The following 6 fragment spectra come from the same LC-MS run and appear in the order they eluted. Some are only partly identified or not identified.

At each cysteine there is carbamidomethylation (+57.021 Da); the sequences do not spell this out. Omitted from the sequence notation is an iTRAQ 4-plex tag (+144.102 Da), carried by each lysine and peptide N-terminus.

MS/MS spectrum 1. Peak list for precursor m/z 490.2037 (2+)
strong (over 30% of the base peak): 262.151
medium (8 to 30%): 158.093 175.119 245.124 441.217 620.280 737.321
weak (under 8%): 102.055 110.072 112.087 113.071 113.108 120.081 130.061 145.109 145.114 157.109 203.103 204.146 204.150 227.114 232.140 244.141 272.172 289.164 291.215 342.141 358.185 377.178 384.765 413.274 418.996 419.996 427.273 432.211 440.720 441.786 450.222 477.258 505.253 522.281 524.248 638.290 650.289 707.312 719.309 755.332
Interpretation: SGS[Phospho]FDSR
Confidence: firm, 99%
Next best: none in contention
Mods: phosphorylation on S3
Matched intensity: 68%
Protein: Zinc finger CCCH domain-containing protein 13 (Zc3h13, E9Q784)
Residues: 1355-1361
Fragment annotation: 262.151 y2 | 620.280 b5-H3PO4 | 175.119 y1 | 441.217 precursor-H3PO4 2+ | 158.093 y1-NH3 | 245.124 y2-NH3 | 112.087 imm(R-NH3) | 358.185 b3-H3PO4 | 232.140 b1 | 145.109 whole tag | 505.253 b4-H3PO4 | 244.141 y2-H2O | 650.289 y6-H3PO4 | 204.146 a1 | 707.312 b6-H3PO4 | 120.081 imm(F) | 377.178 y3 | 524.248 y4 | 289.164 b2 | 157.109 y1-H2O

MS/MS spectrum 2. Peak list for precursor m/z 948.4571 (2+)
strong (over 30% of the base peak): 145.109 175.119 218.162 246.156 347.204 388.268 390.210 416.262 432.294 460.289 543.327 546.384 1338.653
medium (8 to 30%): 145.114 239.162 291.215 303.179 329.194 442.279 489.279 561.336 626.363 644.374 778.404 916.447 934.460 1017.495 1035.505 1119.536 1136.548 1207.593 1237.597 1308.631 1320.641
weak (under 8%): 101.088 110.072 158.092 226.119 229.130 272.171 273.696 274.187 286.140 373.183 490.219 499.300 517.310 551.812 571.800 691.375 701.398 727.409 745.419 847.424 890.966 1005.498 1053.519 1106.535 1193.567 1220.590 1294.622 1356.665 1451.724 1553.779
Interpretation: TTITTTTSS[Phospho]STTVGSAR
Confidence: fair, 75%
Next best: TTITTTTS[Phospho]SSTTVGSAR [speculative, 15%]; TTITTTTSSS[Phospho]TTVGSAR [speculative, 5%]
Protein: Myeloid-associated differentiation marker (Myadm, O35682)
Residues: 8-24
Fragment annotation under the best match: 347.204 b2 | 246.156 b1 | 175.119 y1 | 218.162 a1 | 460.289 b3 | 432.294 a3 | 543.327 b4-H2O | 145.109 whole tag | 390.210 y4 | 1338.653 y14-H3PO4 | 329.194 b2-H2O | 1035.505 y11-H3PO4 | 1237.597 y13-H3PO4 | 1136.548 y12-H3PO4 | 778.404 y8 | 442.279 b3-H2O | 934.460 y10-H3PO4 | 489.279 y5 | 561.336 b4 | 644.374 b5-H2O | 1451.724 y15-H3PO4 | 847.424 y9-H3PO4 | 158.092 y1-NH3 | 373.183 y4-NH3 | 691.375 y7 | 745.419 b6-H2O | 229.130 y2-NH3

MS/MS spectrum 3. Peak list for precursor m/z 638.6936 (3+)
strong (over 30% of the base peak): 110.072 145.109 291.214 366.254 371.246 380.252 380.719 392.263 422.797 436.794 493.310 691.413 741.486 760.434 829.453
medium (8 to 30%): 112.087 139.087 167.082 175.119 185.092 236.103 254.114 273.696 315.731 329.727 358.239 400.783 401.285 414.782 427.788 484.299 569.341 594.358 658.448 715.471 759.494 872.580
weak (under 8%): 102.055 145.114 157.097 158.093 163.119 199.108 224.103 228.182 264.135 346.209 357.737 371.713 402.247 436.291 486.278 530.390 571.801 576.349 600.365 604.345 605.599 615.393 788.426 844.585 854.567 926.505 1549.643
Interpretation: IKQTLPSS[Phospho]PTTTK
Confidence: good, 95%
Next best: none in contention
Mods: phosphorylation on S8
Matched intensity: 60%
Protein: RNA-binding protein Nova-1 (Nova1, Q9JKN6)
Residues: 147-159
Fragment annotation: 380.252 b4 2+ | 371.246 b4-H2O 2+ | 291.214 y1 | 436.794 b5 2+ | 493.310 y3 | 392.263 y2 | 760.434 y6-H3PO4 | 145.109 whole tag | 691.413 y5 | 380.719 y6-H3PO4 2+ | 741.486 b4-H2O | 329.727 b3 2+ | 594.358 y4 | 872.580 b5 | 759.494 b4 | 427.788 b5-H2O 2+ | 167.082 int(PS-H2O) | 658.448 b3 | 185.092 int(PS) | 854.567 b5-H2O | 530.390 b2 | 157.097 int(PS-CO) | 199.108 int(PT) | 346.209 y5 2+ | 615.393 int(KQTL) | 576.349 y4-H2O | 844.585 a5

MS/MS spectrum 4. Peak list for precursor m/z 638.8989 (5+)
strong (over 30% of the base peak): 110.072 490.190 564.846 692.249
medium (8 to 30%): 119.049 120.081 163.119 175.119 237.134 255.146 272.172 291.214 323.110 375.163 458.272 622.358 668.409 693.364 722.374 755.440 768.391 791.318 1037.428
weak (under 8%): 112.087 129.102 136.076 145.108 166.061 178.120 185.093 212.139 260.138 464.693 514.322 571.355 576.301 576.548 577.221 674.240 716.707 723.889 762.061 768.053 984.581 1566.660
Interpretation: DDDSDVHS[Phospho]PRYSFSDDTKSPLSVPR
Confidence: tentative, 60%
Next best: DDDSDVHSPRYS[Phospho]FSDDTKSPLSVPR [speculative, 15%]; DDDSDVHSPRYSFS[Phospho]DDTKSPLSVPR [speculative, 15%]; DDDSDVHSPRY[Phospho]SFSDDTKSPLSVPR [speculative, 5%]
Protein: Sorbin and SH3 domain-containing protein 1 (Sorbs1, Q62417)
Residues: 243-267
Fragment annotation under the best match: 110.072 imm(H) | 692.249 b5 | 564.846 y9 2+ | 490.190 b3 | 668.409 y6 | 255.146 y2-NH3 | 755.440 y7 | 120.081 imm(F) | 791.318 b6 | 458.272 y4 | 175.119 y1 | 237.134 int(VH) | 272.172 y2 | 622.358 y10 2+ | 375.163 b2 | 577.221 b4 | 674.240 b5-H2O | 464.693 b7 2+ | 136.076 imm(Y) | 514.322 y8 2+ | 112.087 imm(R-NH3) | 571.355 y5 | 260.138 b1 | 185.093 int(SP) | 145.108 whole tag

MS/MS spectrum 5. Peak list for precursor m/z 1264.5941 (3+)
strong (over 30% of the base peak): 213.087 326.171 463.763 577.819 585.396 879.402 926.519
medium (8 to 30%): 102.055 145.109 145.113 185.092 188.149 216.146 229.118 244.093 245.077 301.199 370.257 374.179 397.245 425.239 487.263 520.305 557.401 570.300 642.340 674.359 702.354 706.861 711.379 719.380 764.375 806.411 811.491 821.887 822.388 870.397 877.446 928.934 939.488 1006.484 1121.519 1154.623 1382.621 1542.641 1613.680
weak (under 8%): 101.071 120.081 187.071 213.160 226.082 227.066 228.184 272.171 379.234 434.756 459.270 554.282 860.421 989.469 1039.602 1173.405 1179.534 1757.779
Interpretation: APKPEDIDEEDDDVPDLVENFDEASKNEAN
Confidence: firm, 98%
Next best: none in contention
Mods: only the fixed ones
Matched intensity: 85%
Protein: Transcription factor BTF3 homolog 4 (Btf3l4, Q9CQH7)
Residues: 129-158
Fragment annotation: 879.402 b13 2+ | 213.087 int(PD) | 326.171 int(PDL) | 463.763 b6 2+ | 577.819 b8 2+ | 585.396 b3 | 926.519 b6 | 642.340 b9 2+ | 216.146 b1 | 145.109 whole tag | 188.149 a1 | 806.411 y6 | 764.375 b11 2+ | 711.379 int(PKPED) | 244.093 int(EN) | 245.077 int(ED) | 822.388 b12 2+ isotope | 870.397 b13-H2O 2+ | 928.934 b14 2+ | 185.092 int(PD-CO) | 425.239 int(VPDL) | 821.887 b12 2+ | 557.401 a3 | 520.305 b7 2+ | 1154.623 b8 | 1006.484 y8 | 706.861 b10 2+ | 397.245 b5-H2O 2+ | 877.446 y7 | 719.380 y5 | 229.118 int(DI) | 1121.519 y9 | 702.354 y5-NH3 | 370.257 int(PK) | 811.491 b5 | 102.055 imm(E) | 1382.621 y11 | 554.282 int(PDLVE) | 213.160 int(LV) | 989.469 y8-NH3 | 1039.602 b7 | 860.421 y7-NH3 | 226.082 int(EN-H2O) | 227.066 int(ED-H2O) | 120.081 imm(F) | 187.071 y2-NH3 | 1757.779 b13

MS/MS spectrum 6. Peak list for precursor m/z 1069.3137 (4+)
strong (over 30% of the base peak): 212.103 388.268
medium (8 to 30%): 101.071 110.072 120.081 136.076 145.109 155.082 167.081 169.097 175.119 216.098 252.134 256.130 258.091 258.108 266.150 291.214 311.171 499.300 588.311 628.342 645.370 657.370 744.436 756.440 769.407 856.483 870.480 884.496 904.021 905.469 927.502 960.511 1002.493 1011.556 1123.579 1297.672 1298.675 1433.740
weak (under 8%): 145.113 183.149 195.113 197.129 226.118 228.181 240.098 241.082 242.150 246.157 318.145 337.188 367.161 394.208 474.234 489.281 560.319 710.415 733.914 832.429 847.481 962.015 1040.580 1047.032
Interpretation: TLSSQGNTS[Phospho]PLKVQLVYATNIQEPNVYSEVQEPK
Confidence: fair, 70%
Next best: TLSSQGNT[Phospho]SPLKVQLVYATNIQEPNVYSEVQEPK [speculative, 10%]
Protein: Leupaxin (Lpxn, Q99N69)
Residues: 46-79
Fragment annotation under the best match: 388.268 y2 | 291.214 y1 | 311.171 int(PNV) | 136.076 imm(Y) | 499.300 y3-H2O | 145.109 whole tag | 960.511 y7 | 101.071 imm(Q) | 1002.493 b9-H3PO4 | 856.483 b14-H3PO4 2+ | 744.436 y5 | 1123.579 y8 | 905.469 b14 2+ | 645.370 y4 | 628.342 y4-NH3 | 1433.740 y11 | 1011.556 b16 2+ | 962.015 b15 2+ | 832.429 b7 | 474.234 int(PNVY) | 246.157 b1

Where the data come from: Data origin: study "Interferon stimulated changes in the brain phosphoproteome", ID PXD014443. Source organism: Mus musculus. Experimental condition: material: primary astrocytes; extract: singly phosphorylated peptides; fraction: 2. The proteins had been digested by trypsin. Spectra were acquired on Q Exactive.